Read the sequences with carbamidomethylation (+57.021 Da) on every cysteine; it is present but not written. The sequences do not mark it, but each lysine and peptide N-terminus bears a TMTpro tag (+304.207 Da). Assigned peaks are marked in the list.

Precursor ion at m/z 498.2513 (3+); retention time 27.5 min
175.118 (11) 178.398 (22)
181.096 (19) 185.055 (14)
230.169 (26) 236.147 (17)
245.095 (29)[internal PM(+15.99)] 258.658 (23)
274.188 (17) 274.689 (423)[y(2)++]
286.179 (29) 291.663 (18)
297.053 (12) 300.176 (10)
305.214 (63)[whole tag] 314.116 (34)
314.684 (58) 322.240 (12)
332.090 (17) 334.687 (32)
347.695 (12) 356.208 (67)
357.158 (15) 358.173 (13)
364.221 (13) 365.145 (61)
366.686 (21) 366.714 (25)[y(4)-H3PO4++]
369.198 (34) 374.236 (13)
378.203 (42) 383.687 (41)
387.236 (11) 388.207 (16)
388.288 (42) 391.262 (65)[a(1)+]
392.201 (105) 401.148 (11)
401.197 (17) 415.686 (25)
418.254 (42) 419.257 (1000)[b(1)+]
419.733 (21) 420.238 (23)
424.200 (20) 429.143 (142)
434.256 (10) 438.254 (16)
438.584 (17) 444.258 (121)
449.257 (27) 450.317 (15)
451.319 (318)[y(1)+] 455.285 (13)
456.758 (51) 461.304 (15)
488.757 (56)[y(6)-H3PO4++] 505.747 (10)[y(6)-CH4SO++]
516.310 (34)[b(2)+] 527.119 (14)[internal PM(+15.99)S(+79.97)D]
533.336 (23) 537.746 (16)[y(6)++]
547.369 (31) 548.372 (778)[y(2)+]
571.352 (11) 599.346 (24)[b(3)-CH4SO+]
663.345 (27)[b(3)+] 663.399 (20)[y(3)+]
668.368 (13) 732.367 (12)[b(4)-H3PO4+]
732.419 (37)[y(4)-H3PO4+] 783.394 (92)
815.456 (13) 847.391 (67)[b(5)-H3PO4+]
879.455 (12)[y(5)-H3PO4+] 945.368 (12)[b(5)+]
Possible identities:
  NPM(+15.99)S(+79.97)DPK - 99%
Formula: C48[13C]14H104N11[15N]4O22PS
Protein: Nuclear pore complex protein Nup98-Nup96 (NUP98, P52948)
Taxon: Homo sapiens
Neutral mass: 1491.732 Da

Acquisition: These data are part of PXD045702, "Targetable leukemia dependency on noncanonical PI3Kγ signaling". The analysed material came from Homo sapiens. Sample details: extract: phosphopeptide enrichment (Fe-NTA). The protease here was trypsin. Instrument: Orbitrap Fusion Lumos, HCD.